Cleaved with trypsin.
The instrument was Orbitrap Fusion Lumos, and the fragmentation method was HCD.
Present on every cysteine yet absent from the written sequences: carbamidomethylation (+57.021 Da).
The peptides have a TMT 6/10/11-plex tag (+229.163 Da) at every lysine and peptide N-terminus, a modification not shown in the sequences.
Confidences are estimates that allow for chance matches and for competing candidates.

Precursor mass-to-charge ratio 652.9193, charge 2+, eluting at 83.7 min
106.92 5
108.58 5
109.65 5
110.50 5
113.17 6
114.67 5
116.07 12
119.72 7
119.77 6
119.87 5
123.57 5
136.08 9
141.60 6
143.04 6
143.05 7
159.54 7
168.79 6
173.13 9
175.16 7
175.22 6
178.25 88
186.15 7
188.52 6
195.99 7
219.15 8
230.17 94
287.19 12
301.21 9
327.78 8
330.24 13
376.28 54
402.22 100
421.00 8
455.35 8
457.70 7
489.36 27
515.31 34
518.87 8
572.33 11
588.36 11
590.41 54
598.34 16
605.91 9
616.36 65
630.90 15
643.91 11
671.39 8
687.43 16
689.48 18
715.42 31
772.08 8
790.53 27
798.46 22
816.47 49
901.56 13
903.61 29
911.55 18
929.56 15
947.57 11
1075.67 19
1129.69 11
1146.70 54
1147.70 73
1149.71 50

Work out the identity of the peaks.
376.28 y1 +K
489.36 y2 +I
590.41 y3 +T
689.48 y4 +V
790.53 y5 +T
903.61 y6 +L
287.19 b1 +G
402.22 b2 +N[Deamidated]
515.31 b3 +L
616.36 b4 +T
715.42 b5 +V
816.47 b6 +T
929.56 b7 +I
598.34 b4-H2O
798.46 b6-H2O
911.55 b7-H2O
588.36 a4
687.43 a5
901.56 a7
643.91 prec-H2O++
230.17 tag ion

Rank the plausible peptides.
GN[Deamidated]LTVTIK
Est. probability: 99%

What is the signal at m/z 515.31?
You are looking at b3 at m/z 515.31, which corresponds to the first 3 residues (GNL), charge 1+.

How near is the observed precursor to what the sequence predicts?
Taking 652.9131 as the calculated m/z, the error equals +9.5 ppm.

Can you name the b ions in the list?
b1, b2, b3, b4, b5, b6 and b7.

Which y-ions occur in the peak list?
y1, y2, y3, y4, y5 and y6.